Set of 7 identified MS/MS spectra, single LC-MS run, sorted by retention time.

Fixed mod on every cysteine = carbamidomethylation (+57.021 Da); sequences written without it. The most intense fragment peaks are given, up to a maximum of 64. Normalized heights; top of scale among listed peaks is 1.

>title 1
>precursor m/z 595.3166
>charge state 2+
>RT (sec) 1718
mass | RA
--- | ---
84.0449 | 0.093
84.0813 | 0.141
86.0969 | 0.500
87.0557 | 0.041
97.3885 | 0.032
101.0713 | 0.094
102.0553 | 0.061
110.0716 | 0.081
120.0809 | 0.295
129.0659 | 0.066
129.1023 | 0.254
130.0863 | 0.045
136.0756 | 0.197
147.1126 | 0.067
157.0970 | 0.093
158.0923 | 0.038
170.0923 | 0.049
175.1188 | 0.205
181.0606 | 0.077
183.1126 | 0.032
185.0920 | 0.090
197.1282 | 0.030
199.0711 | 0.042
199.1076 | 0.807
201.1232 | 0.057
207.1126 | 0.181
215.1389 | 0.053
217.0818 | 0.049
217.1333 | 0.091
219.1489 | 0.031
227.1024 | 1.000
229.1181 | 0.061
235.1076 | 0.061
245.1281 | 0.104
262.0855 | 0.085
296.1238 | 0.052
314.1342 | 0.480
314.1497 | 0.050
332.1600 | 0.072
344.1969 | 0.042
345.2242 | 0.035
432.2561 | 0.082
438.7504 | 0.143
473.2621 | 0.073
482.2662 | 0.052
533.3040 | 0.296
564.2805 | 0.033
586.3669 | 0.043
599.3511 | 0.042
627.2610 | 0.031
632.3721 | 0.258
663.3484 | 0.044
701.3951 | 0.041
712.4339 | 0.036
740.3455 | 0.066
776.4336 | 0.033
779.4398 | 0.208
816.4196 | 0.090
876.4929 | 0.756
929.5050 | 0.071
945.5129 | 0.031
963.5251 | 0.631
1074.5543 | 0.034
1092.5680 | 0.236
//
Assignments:
- 175.1188: y1
- 564.2805: y4
- 663.3484: y5
- 776.4336: y6
- 229.1181: b2
- 158.0923: y1-NH3
- 599.3511: y5-CH4SO
- 712.4339: y6-CH4SO
- 201.1232: a2
- 84.0449: imm(E-H2O)
- 86.0969: imm(L/I)
- 101.0713: imm(Q)
- 102.0553: imm(E)
Sequences that fit: {"IDGQLVEIM[Oxidation]R": 0.85, "something unlisted": 0.15}
Molecular formula: C50H88N14O17S
Calculated mass: 1188.6173 Da
Mass error: +1.2 ppm
Cleavages seen: 5 of 9
Organism: Acetivibrio thermocellus
Order not fixed by the main ion series: I1-D2, G3-Q4, E7-M9

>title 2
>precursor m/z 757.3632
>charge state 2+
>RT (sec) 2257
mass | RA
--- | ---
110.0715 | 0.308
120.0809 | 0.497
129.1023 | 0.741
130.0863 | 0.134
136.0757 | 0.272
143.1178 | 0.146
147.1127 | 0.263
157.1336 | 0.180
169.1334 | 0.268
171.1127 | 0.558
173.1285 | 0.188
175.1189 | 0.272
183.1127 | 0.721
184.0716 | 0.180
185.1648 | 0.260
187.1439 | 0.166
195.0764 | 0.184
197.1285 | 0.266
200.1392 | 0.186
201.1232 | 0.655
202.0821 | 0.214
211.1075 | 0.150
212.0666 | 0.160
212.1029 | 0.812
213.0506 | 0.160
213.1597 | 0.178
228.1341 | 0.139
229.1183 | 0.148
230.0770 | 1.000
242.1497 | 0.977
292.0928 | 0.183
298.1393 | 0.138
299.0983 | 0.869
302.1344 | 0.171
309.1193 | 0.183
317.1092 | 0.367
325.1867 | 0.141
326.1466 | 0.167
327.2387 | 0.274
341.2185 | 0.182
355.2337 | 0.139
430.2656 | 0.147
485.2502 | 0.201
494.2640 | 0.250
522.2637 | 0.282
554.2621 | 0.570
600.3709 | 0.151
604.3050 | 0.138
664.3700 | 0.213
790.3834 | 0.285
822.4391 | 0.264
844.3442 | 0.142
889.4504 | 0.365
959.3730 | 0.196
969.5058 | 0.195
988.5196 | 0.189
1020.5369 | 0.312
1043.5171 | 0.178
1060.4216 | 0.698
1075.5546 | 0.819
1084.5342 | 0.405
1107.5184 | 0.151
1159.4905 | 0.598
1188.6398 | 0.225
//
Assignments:
- 147.1127: y1
- 494.2640: y4
- 664.3700: y6
- 822.4391: y8
- 969.5058: y9
- 1084.5342: y10
- 230.0770: b2
- 317.1092: b3
- 129.1023: y1-H2O
- 130.0863: y1-NH3
- 430.2656: y4-CH4SO
- 600.3709: y6-CH4SO
- 1020.5369: y10-CH4SO
- 212.0666: b2-H2O
- 213.0506: b2-NH3
- 299.0983: b3-H2O
- 202.0821: a2
- 242.1497: internal AGI
- 120.0809: imm(F)
Sequences that fit: {"NDSIDFSAGITM[Oxidation]VK": 0.99}
Molecular formula: C64H104N16O24S
Calculated mass: 1512.7130 Da
Mass error: -0.8 ppm
Cleavages seen: 8 of 13
Organism: Acetivibrio thermocellus
Order not fixed by the main ion series: N1-D2, S7-A8, G9-I10, T11-V13

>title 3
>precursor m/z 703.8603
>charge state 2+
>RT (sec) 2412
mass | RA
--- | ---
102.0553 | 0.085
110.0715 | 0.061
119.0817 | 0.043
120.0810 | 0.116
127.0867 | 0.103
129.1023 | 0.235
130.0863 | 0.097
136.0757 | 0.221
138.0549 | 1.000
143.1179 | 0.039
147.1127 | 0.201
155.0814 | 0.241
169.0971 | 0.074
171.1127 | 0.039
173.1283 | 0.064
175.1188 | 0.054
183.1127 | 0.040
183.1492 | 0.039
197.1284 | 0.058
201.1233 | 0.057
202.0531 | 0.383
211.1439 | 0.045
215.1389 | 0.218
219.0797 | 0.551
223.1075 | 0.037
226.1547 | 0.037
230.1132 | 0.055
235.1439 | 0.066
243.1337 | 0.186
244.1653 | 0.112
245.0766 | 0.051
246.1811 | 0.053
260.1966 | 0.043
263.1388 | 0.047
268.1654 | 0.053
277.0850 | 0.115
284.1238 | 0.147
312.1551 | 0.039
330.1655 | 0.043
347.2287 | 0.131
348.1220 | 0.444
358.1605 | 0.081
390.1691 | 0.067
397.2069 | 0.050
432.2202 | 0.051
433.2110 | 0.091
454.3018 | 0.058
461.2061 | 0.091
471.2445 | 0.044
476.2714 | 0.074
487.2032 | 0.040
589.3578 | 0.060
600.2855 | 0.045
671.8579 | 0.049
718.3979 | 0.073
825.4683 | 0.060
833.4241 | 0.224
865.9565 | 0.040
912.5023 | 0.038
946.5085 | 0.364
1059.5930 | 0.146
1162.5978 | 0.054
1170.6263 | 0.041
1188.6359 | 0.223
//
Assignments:
- 147.1127: y1
- 246.1811: y2
- 347.2287: y3
- 476.2714: y4
- 589.3578: y5
- 718.3979: y6
- 833.4241: y7
- 946.5085: y8
- 1059.5930: y9
- 1188.6359: y10
- 219.0797: b2
- 348.1220: b3
- 461.2061: b4
- 129.1023: y1-H2O
- 130.0863: y1-NH3
- 1170.6263: y10-H2O
- 155.0814: b2-CH4SO
- 284.1238: b3-CH4SO
- 397.2069: b4-CH4SO
- 433.2110: a4
- 671.8579: precursor-CH4SO++
- 312.1551: internal ETV-H2O
- 330.1655: internal ETV
- 358.1605: internal IDE
- 390.1691: internal M[Oxidation]EI
- 471.2445: internal EIID
- 487.2032: internal DELE
- 102.0553: imm(E)
Sequences that fit: {"AM[Oxidation]EIIDELETVK": 0.99}
Molecular formula: C60H103N13O23S
Calculated mass: 1405.7010 Da
Mass error: +3.6 ppm
Cleavages seen: 10 of 11
Organism: Acetivibrio thermocellus
Order not fixed by the main ion series: A1-M2

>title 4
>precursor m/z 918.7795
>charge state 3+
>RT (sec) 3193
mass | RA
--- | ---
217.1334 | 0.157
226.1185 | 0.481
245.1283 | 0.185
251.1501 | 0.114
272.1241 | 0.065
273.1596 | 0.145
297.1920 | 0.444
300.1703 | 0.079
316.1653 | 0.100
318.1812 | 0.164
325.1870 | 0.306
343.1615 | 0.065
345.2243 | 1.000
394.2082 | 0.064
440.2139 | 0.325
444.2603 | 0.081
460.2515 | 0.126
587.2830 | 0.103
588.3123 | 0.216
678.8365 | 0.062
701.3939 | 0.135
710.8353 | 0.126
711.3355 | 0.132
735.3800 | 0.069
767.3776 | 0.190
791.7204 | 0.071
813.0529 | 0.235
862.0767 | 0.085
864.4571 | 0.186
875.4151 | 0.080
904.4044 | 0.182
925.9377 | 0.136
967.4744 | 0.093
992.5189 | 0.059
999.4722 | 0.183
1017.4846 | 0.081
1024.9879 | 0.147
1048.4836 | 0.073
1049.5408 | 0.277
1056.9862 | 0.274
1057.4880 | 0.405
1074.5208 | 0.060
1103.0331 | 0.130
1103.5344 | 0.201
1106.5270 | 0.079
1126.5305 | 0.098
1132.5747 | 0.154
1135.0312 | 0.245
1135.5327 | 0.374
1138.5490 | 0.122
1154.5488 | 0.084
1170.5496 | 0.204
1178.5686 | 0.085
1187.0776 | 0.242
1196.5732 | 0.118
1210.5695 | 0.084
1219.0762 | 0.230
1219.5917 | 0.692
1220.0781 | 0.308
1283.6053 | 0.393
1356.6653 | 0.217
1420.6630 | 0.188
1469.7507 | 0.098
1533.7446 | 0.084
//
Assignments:
- 345.2243: y3
- 460.2515: y4
- 588.3123: y5
- 701.3939: y6
- 864.4571: y7
- 992.5189: y8
- 1049.5408: y9
- 1196.5732: y10
- 1283.6053: y11
- 1420.6630: y12
- 710.8353: y12++
- 1533.7446: y13
- 767.3776: y13++
- 875.4151: y15++
- 925.9377: y16++
- 999.4722: y17++
- 1056.9862: y18++
- 1106.5270: y19++
- 1135.0312: y20++
- 1170.5496: y21++
- 1219.0762: y22++
- 813.0529: y22+++
- 862.0767: y23+++
- 318.1812: b3
- 1132.5747: y10-CH4SO
- 1178.5686: y10-H2O
- 1356.6653: y12-CH4SO
- 678.8365: y12-CH4SO++
- 1469.7507: y13-CH4SO
- 735.3800: y13-CH4SO++
- 967.4744: y17-CH4SO++
- 1024.9879: y18-CH4SO++
- 1074.5208: y19-CH4SO++
- 1103.0331: y20-CH4SO++
- 1138.5490: y21-CH4SO++
- 1187.0776: y22-CH4SO++
- 1210.5695: y22-NH3++
- 300.1703: b3-H2O
- 217.1334: internal FP-CO
- 226.1185: internal PAG
- 245.1283: internal FP
- 251.1501: internal LH
- 272.1241: internal GVD
- 316.1653: internal FPA
- 325.1870: internal PAGV
- 343.1615: internal AGVD
- 440.2139: internal PAGVD
- 587.2830: internal PAGVDF
- 711.3355: y12++ iso1
- 1057.4880: y18++ iso1
- 1103.5344: y20-CH4SO++ iso1
- 1135.5327: y20++ iso1
Sequences that fit: {"GIFPAGVDFTTDLHSM[Oxidation]GQYIQDGLR": 0.99}
Molecular formula: C122H184N32O39S
Calculated mass: 2753.3119 Da
Mass error: +1.7 ppm
Cleavages seen: 20 of 24
Order not fixed by the main ion series: G1-I2, T11-D12, G23-R25

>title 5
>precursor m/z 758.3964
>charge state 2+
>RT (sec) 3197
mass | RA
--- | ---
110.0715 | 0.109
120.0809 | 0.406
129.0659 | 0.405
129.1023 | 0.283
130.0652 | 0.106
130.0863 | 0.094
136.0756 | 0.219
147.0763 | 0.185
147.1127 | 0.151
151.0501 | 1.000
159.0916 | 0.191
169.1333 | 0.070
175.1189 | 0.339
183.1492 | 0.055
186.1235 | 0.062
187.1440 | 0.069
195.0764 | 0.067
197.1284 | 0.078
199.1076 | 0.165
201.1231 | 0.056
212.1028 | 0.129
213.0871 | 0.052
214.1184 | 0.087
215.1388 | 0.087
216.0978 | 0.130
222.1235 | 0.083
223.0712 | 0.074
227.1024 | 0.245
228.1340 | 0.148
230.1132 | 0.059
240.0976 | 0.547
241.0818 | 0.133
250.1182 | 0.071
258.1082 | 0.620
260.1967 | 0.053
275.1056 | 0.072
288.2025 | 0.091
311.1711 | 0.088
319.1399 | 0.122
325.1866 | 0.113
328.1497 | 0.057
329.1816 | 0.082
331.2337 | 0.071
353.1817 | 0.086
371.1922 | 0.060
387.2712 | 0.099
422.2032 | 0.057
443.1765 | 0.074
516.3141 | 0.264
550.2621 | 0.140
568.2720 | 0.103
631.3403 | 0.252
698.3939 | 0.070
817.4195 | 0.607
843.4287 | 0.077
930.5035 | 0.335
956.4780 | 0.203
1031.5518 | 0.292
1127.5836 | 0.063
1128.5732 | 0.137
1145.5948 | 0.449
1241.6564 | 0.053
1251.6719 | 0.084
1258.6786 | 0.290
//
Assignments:
- 175.1189: y1
- 288.2025: y2
- 387.2712: y3
- 516.3141: y4
- 631.3403: y5
- 817.4195: y6
- 930.5035: y7
- 1031.5518: y8
- 1145.5948: y9
- 1258.6786: y10
- 258.1082: b2
- 371.1922: b3
- 1127.5836: y9-H2O
- 1128.5732: y9-NH3
- 1241.6564: y10-NH3
- 240.0976: b2-H2O
- 241.0818: b2-NH3
- 353.1817: b3-H2O
- 568.2720: b5-H2O
- 230.1132: a2
- 187.1440: internal TL-CO
- 197.1284: internal TL-H2O
- 215.1388: internal TL
- 216.0978: internal NT
- 228.1340: internal IN
- 311.1711: internal INT-H2O
- 329.1816: internal INT
- 159.0916: imm(W)
Sequences that fit: {"EQINTLWDEVLR": 0.99}
Molecular formula: C67H106N18O22
Calculated mass: 1514.7729 Da
Mass error: +3.5 ppm
Cleavages seen: 10 of 11
Organism: Acetivibrio thermocellus
Order not fixed by the main ion series: E1-Q2

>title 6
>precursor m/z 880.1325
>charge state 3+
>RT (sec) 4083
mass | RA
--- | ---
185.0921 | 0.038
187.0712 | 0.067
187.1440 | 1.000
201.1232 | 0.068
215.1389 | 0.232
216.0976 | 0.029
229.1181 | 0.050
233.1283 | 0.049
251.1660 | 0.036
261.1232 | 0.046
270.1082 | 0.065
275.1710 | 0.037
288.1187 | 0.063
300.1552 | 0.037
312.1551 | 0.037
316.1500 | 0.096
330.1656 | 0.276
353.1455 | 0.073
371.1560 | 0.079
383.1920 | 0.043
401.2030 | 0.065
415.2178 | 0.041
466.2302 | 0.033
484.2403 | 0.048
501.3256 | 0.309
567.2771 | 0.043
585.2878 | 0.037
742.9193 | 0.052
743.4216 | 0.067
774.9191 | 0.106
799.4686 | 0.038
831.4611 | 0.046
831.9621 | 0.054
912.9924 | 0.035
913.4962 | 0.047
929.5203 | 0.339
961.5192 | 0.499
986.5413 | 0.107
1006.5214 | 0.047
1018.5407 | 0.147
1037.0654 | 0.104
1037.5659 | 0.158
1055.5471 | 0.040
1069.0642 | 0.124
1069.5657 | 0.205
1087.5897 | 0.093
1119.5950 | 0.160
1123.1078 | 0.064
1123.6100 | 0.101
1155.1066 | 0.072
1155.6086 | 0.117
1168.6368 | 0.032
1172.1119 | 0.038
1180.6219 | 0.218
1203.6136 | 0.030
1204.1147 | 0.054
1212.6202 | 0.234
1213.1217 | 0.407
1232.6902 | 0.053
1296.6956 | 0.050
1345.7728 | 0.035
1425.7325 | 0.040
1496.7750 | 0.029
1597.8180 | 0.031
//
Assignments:
- 501.3256: y4
- 251.1660: y4++
- 774.9191: y15++
- 831.4611: y16++
- 912.9924: y17++
- 961.5192: y18++
- 1018.5407: y19++
- 1069.0642: y20++
- 1119.5950: y21++
- 1155.1066: y22++
- 1212.6202: y23++
- 215.1389: b2
- 330.1656: b3
- 401.2030: b4
- 742.9193: y15-CH4SO++
- 929.5203: y18-CH4SO++
- 986.5413: y19-CH4SO++
- 1037.0654: y20-CH4SO++
- 1087.5897: y21-CH4SO++
- 1123.1078: y22-CH4SO++
- 1180.6219: y23-CH4SO++
- 1203.6136: y23-H2O++
- 1204.1147: y23-NH3++
- 312.1551: b3-H2O
- 383.1920: b4-H2O
- 484.2403: b5-H2O
- 585.2878: b6-H2O
- 187.1440: a2
- 187.0712: internal DA
- 201.1232: internal ID-CO
- 216.0976: internal TN
- 229.1181: internal ID
- 233.1283: internal PY-CO
- 261.1232: internal PY
- 270.1082: internal DAT-H2O
- 288.1187: internal DAT
- 300.1552: internal IDA
- 743.4216: y15-CH4SO++ iso1
- 831.9621: y16++ iso1
- 913.4962: y17++ iso1
- 1037.5659: y20-CH4SO++ iso1
- 1069.5657: y20++ iso1
- 1123.6100: y22-CH4SO++ iso1
- 1155.6086: y22++ iso1
- 1213.1217: y23++ iso1
Sequences that fit: {"TIDATTNPYLGFAAM[Oxidation]VLAGVDGIRR": 0.90}
Molecular formula: C116H188N32O36S
Calculated mass: 2637.3585 Da
Mass error: +6.5 ppm
Cleavages seen: 10 of 24
Organism: Coprothermobacter proteolyticus
Order not fixed by the main ion series: T1-I2, G11-D21, G22-R25

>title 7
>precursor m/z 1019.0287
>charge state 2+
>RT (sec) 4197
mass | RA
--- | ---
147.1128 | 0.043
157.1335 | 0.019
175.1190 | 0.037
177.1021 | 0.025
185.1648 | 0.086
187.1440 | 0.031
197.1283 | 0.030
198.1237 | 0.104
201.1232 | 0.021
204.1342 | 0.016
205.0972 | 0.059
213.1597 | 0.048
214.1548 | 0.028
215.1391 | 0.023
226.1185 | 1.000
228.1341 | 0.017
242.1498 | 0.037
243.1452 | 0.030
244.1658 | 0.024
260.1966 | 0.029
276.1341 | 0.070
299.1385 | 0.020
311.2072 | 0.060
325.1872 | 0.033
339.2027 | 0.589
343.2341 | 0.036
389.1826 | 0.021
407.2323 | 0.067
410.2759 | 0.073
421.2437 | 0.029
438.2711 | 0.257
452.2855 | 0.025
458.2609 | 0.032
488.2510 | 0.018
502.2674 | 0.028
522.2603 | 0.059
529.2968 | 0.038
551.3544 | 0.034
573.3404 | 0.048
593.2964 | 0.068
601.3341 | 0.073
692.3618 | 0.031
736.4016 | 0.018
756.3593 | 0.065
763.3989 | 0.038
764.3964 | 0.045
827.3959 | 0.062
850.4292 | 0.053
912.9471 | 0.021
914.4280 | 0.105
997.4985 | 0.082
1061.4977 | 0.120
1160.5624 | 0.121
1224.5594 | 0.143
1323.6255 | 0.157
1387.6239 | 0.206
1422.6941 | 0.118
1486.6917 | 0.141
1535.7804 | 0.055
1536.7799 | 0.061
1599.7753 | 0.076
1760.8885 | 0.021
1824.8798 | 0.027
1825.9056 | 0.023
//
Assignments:
- 147.1128: y1
- 260.1966: y2
- 407.2323: y3
- 522.2603: y4
- 593.2964: y5
- 756.3593: y6
- 827.3959: y7
- 914.4280: y8
- 1061.4977: y9
- 1224.5594: y10
- 1387.6239: y11
- 1486.6917: y12
- 1599.7753: y13
- 1824.8798: y15
- 912.9471: y15++
- 213.1597: b2
- 438.2711: b4
- 551.3544: b5
- 343.2341: y3-CH4SO
- 458.2609: y4-CH4SO
- 529.2968: y5-CH4SO
- 692.3618: y6-CH4SO
- 763.3989: y7-CH4SO
- 850.4292: y8-CH4SO
- 997.4985: y9-CH4SO
- 1160.5624: y10-CH4SO
- 1323.6255: y11-CH4SO
- 1422.6941: y12-CH4SO
- 1535.7804: y13-CH4SO
- 1760.8885: y15-CH4SO
- 421.2437: b4-NH3
- 185.1648: a2
- 410.2759: a4
- 325.1872: internal VPQ
- 339.2027: internal PQI
- 601.3341: internal PQIVY
- 764.3964: internal PQIVYY
- 1536.7799: y13-CH4SO iso1
Sequences that fit: {"LVPQIVYYFSAYADM[Oxidation]LK": 0.99}
Molecular formula: C98H145N19O26S
Calculated mass: 2036.0329 Da
Mass error: +4.9 ppm
Cleavages seen: 14 of 16
Organism: Acetivibrio thermocellus
Order not fixed by the main ion series: L1-V2, P3-Q4

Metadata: Sample details: organism: SEM1b microbial consortium (Ruminiclostridium thermocellum, Coprothermobacter proteolyticus, Methanothermobacter thermautotrophicus and others); material: cells from culture; medium: spruce cellulose medium; time: 23 h. The digestion used trypsin. Fragmentation: HCD; instrument: Q Exactive.